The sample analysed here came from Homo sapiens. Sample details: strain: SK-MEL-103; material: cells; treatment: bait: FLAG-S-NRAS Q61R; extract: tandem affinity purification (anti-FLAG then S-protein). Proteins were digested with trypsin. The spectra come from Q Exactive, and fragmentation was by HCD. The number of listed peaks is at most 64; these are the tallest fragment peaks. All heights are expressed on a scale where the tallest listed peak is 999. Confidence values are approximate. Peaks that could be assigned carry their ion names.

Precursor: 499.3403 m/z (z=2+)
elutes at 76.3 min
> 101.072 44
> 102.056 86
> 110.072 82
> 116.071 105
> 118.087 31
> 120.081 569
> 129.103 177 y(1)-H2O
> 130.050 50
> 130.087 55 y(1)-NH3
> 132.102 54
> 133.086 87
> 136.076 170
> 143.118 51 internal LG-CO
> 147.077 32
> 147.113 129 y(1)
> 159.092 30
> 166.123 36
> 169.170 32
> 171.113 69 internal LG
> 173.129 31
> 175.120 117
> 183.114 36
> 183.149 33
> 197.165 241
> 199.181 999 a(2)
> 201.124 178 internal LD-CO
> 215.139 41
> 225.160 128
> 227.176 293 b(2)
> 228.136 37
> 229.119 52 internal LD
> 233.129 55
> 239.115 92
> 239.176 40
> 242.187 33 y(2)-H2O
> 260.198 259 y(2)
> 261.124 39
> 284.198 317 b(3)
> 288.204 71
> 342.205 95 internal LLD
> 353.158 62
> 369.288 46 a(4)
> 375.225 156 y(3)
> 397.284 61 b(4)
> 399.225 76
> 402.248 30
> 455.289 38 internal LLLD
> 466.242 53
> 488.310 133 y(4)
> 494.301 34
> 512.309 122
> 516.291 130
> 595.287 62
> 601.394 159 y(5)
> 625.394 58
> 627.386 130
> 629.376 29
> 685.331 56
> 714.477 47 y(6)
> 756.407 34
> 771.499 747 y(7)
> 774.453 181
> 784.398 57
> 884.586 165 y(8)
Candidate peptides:
- LLGLLLDLK	secure, 99%
Modified residues: none; Molecular formula: C48H88N10O12; Precursor error: +7.7 ppm; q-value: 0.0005; Protein match: Plasma membrane calcium-transporting ATPase 1 (ATP2B1, P20020); Residues: 549-557; Species: Homo sapiens; Specificity: one end was not made by the enzyme; Residues whose order the peaks leave open: none